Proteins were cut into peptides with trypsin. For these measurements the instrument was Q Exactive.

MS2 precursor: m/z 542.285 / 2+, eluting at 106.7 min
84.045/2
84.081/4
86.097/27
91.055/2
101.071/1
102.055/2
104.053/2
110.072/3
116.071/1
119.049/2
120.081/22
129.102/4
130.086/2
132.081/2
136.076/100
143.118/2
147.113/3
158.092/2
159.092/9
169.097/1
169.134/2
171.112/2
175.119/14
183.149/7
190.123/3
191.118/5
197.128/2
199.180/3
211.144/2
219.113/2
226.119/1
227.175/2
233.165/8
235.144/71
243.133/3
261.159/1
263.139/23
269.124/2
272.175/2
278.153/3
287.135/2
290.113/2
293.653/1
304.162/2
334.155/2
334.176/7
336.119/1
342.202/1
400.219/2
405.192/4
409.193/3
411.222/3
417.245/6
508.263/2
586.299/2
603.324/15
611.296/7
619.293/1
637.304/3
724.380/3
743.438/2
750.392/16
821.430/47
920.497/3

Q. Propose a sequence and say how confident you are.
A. YVAFWLER (99%)

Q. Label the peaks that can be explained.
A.
ion	m/z
immonium Y	136.076
a2	235.144
y6	821.430
immonium L/I	86.097
b2	263.139
immonium F	120.081
y5	750.392
y4	603.324
y1	175.119
immonium W	159.092
b3	334.176
y3	417.245
int(AF-CO)	191.118
int(AFW)	405.192
y6++	411.222
y7	920.497
int(LE)	243.133
int(FW)	334.155
y3-NH3	400.219
int(VA-CO)	143.118
immonium E-H2O	84.045
immonium E	102.055
y2-NH3	287.135
y2	304.162
int(AF)	219.113
int(VA)	171.112
y1-NH3	158.092
y4-NH3	586.299
y4-NH3++	293.653

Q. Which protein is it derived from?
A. Motile sperm domain containing 2 (mospd2, A0A8C4IR81), residues 132 to 139.

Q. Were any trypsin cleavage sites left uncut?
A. None.